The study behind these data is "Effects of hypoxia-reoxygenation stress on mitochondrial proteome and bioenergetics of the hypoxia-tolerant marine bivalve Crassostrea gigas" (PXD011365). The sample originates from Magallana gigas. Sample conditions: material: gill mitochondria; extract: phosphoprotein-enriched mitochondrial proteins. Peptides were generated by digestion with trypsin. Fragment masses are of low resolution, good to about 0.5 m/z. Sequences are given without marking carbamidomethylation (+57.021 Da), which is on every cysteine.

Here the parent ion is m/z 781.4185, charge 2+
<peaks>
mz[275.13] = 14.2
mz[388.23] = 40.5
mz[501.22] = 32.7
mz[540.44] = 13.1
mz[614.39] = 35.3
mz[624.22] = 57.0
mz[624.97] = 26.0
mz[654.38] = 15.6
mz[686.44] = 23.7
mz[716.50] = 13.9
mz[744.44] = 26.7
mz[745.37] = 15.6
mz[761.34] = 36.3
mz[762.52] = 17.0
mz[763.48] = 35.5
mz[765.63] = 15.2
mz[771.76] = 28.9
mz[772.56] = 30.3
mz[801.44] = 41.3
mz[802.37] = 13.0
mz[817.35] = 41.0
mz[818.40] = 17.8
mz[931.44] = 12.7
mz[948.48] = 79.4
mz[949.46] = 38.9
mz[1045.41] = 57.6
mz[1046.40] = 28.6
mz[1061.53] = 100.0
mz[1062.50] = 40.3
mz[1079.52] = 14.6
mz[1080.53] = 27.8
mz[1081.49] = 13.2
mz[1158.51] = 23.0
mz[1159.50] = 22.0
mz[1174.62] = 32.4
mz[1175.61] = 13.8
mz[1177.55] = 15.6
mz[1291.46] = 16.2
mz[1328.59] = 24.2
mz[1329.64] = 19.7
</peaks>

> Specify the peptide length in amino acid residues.
It has 13 residues.

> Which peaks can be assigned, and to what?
[(686.44, "y6"), (801.44, "y7"), (948.48, "y8"), (1061.53, "y9"), (1174.62, "y10"), (275.13, "b2"), (388.23, "b3"), (501.22, "b4"), (614.39, "b5"), (761.34, "b6"), (1328.59, "b11"), (931.44, "y8-NH3"), (744.44, "b6-NH3"), (772.56, "p-H2O^2"), (745.37, "b6-NH3 isotope"), (762.52, "b6 isotope"), (802.37, "y7 isotope"), (949.46, "y8 isotope"), (1062.50, "y9 isotope"), (1175.61, "y10 isotope"), (1329.64, "b11 isotope")]

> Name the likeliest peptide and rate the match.
NCLILFDPELISK (confidence 99%)

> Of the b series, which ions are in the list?
b2, b3, b4, b5, b6 and b11.

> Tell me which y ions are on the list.
y6, y7, y8, y9 and y10.

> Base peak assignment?
The signal at m/z 1061.53 corresponds to y9, namely the last 9 residues (LFDPELISK), charge 1+.

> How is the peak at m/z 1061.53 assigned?
The ion at m/z 1061.53 is y9, corresponding to the last 9 residues (LFDPELISK), charge 1+.